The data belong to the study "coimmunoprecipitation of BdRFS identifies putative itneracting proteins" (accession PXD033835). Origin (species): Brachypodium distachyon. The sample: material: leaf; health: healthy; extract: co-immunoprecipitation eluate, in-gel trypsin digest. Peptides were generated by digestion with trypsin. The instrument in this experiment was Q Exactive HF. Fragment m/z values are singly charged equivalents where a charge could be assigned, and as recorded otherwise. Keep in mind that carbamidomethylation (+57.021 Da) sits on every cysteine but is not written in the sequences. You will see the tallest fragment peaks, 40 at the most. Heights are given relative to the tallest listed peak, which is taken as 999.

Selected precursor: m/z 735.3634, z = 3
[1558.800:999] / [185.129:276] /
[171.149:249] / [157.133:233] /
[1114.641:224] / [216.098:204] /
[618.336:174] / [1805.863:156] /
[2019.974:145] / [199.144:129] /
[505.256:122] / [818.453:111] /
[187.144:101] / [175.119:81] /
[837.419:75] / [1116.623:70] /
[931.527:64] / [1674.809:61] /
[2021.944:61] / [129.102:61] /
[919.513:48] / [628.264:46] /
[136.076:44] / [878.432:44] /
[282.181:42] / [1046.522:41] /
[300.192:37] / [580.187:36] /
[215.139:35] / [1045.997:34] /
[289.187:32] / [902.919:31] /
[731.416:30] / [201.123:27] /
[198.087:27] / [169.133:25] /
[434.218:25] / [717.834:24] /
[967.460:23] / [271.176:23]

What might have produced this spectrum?
LASQMDPSGRDDISILAMQR 0.99

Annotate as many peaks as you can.
mz,ion
157.133,a2+
175.119,y1+
185.129,b2+
198.087,int(SQ-H2O)
201.123,int(IS)
216.098,int(SQ)
434.218,y3+
505.256,y4+
618.336,y5+
628.264,b6-H2O+
731.416,y6+
818.453,y7+
837.419,y15++
931.527,y8+
1045.997,y19++
1558.800,y14+
2019.974,y18+

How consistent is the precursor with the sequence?
The deviation from the calculated m/z of 735.3648 is -1.9 ppm.

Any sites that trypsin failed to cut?
1; cleavage was missed after R10.

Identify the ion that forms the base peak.
Assignment for m/z 1558.800: y14+, i.e. the last 14 residues (PSGRDDISILAMQR), charge 1+.